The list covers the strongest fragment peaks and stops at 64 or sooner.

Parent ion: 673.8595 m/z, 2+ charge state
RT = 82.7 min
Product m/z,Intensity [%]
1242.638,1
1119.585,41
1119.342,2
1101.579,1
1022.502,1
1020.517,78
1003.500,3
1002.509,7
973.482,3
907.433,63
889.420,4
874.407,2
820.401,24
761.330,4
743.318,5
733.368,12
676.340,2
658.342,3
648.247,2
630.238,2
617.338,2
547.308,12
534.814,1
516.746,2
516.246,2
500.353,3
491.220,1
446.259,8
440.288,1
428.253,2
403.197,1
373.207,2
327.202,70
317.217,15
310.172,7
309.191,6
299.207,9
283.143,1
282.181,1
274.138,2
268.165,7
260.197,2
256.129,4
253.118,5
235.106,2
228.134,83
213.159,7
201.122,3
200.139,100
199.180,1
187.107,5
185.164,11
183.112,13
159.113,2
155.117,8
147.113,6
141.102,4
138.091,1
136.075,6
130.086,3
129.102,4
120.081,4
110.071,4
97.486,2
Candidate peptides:
1. NLVLSSGETEGIK (99%)
Precursor mass error: -3.3 ppm | Intensity explained: 86% | Backbone bonds with an ion: 10 of 12 | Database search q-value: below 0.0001 | Source protein: Transcriptional activator of sulfur metabolism MET4 (MET4, P32389) | Residues: 644-656 | Taxon: Saccharomyces cerevisiae | Order taken from the database: N1-L2, G7-E8
Ions assigned: 200.139 (a2); 228.134 (b2); 1020.517 (y10); 327.202 (b3); 907.433 (y9); 1119.585 (y11); 820.401 (y8); 317.217 (y3); 183.112 (int LS-H2O); 547.308 (y5); 733.368 (y7); 185.164 (int LV-CO); 299.207 (a3); 446.259 (y4); 1002.509 (y10-H2O); 310.172 (b3-NH3); 213.159 (int LV); 309.191 (b3-H2O); 147.113 (y1); 129.102 (y1-H2O); 889.420 (y9-H2O); 1003.500 (y10-NH3); 130.086 (y1-NH3); 658.342 (y6-H2O); 201.122 (int LS); 428.253 (y4-H2O); 260.197 (y2); 440.288 (b4); 1101.579 (y11-H2O)

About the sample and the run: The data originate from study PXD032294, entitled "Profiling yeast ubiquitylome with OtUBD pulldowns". The analysed material came from Saccharomyces cerevisiae. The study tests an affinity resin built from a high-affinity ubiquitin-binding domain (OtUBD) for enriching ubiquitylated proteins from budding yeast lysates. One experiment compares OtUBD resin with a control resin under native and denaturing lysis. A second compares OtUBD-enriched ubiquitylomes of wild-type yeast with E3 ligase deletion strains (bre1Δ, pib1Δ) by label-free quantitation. Experimental condition: material: whole cell lysate, affinity pulldown eluate; medium: YPD; time: mid-exponential phase. The protease here was trypsin. Tandem mass spectra were obtained on Q Exactive.